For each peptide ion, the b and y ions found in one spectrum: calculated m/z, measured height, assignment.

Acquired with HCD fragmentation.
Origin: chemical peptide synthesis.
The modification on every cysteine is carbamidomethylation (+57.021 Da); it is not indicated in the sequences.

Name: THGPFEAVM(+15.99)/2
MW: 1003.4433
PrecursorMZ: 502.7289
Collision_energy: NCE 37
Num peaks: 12
166.053 100 y1
239.114 20 b2
265.122 17 y2
296.135 11 b3
335.153 1 b6 2+
336.159 1 y3
370.672 1 b7 2+
420.206 2 b8 2+
540.257 6 b5
669.299 19 b6
740.336 26 b7
839.405 4 b8

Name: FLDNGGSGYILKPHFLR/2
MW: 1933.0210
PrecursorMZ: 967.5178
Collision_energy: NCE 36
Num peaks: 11
175.119 26 y1
288.203 16 y2
669.383 100 y5
797.478 35 y6
910.562 41 y7
1023.646 26 y8
1243.731 18 y10
1330.763 14 y11
1387.784 26 y12
1444.806 23 y13
1673.876 14 y15

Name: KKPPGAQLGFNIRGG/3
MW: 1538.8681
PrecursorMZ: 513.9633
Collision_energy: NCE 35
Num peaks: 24
129.102 94 b2 2+
133.061 22 y2
226.155 2 b4 2+
257.197 6 b2
289.162 7 y3
290.184 12 b6 2+
332.182 2 y6 2+
354.214 9 b7 2+
354.250 2 b3
402.246 13 y4
410.756 4 b8 2+
417.235 1 y8 2+
439.266 11 b9 2+
516.289 36 y5
579.361 6 b6
593.820 8 y12 2+
642.346 28 y13 2+
663.357 24 y6
706.394 4 y14 2+
707.420 12 b7
720.379 100 y7
833.463 34 y8
961.521 3 y9
1186.633 2 y12